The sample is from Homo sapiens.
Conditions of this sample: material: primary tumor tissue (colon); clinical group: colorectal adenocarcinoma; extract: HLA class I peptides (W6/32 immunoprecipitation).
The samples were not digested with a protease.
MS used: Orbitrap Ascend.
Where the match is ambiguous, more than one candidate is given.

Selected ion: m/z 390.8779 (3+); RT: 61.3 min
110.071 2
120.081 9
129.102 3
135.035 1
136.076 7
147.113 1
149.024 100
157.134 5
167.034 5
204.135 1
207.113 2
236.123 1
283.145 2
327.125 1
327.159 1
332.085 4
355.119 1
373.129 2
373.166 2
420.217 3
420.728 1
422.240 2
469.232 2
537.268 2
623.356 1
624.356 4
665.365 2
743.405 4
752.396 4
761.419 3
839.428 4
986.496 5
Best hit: ALFSSKDFAGK (99%)
Formula: C54H83N13O16
Calculated monoisotopic mass: 1169.6081 Da
Intensity explained: 22%
Backbone bonds with an ion: 8 of 10
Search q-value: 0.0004
Protein match: Steryl-sulfatase (STS, P08842)
Protein positions: 292-302
Observed mass: 1169.612 Da
Order taken from the database: A1-L2, F8-A9
Matched peaks: {"147.11": "y1", "204.14": "y2", "422.24": "y4", "537.27": "y5", "665.37": "y6", "752.40": "y7", "839.43": "y8", "420.22": "y8++", "986.50": "y9", "129.10": "y1-H2O", "157.13": "a2", "120.08": "F immonium"}